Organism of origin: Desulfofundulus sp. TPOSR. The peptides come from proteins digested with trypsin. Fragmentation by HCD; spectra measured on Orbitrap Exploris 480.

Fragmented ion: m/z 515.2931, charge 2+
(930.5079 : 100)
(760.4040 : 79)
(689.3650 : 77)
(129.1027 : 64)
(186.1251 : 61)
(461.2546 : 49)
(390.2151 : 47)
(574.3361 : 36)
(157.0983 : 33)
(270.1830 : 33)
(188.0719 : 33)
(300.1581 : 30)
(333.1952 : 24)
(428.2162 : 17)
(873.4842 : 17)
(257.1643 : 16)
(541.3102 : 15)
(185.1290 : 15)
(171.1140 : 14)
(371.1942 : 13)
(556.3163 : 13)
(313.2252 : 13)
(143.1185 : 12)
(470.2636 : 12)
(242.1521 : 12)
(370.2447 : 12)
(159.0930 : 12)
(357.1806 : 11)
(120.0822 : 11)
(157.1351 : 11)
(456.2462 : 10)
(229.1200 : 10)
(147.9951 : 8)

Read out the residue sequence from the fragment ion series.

The precursor ion at m/z 515.2931 carries charge 2+, so its neutral mass is 1028.572 Da.

The y series is read from the C-terminus and starts from water plus a proton (19.018):
y2 333.1952: +314.1774 = possibly K + W (order not shown)
y3 390.2151: +57.0199 = G
y4 461.2546: +71.0395 = A
y5 574.3361: +113.0815 = L/I
y6 689.3650: +115.0289 = D
y7 760.4040: +71.0390 = A
y8 873.4842: +113.0802 = L/I
y9 930.5079: +57.0237 = G
Difference between MH+ and the last y ion: 99.07 = V

b ladder (N-terminus first), start = proton (1.007):
b ion 157.0983: +156.0910 = possibly R, or G + V (order not shown)
b ion 270.1830: +113.0847 = L/I
b ion 456.2462: +186.0632 = possibly W, or A + D, or E + G (order not shown)

Sequence with mass gaps: VGLADLAG<314.1774>. Read L as L or I.

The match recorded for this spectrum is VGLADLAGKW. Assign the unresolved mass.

314.1774: KW, 314.174 by calculation
The peptide's calculated mass is 1028.565 Da.

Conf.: high, 99%
Interpreted peaks:
m/z 129.10: a2
m/z 143.12: internal-GL-CO
m/z 157.10: b2
m/z 157.14: internal-LA-CO
m/z 159.09: imm W
m/z 171.11: internal-GL
m/z 185.13: internal-LA
m/z 186.13: internal-GK
m/z 229.12: internal-DL
m/z 242.15: internal-GLA
m/z 257.16: internal-AGK
m/z 270.18: b3
m/z 300.16: internal-LAD
m/z 333.20: y2
m/z 357.18: internal-GLAD
m/z 370.24: internal-LAGK
m/z 371.19: internal-ADLA
m/z 390.22: y3
m/z 456.25: b5
m/z 461.25: y4
m/z 574.34: y5
m/z 689.37: y6
m/z 760.40: y7
m/z 873.48: y8
m/z 930.51: y9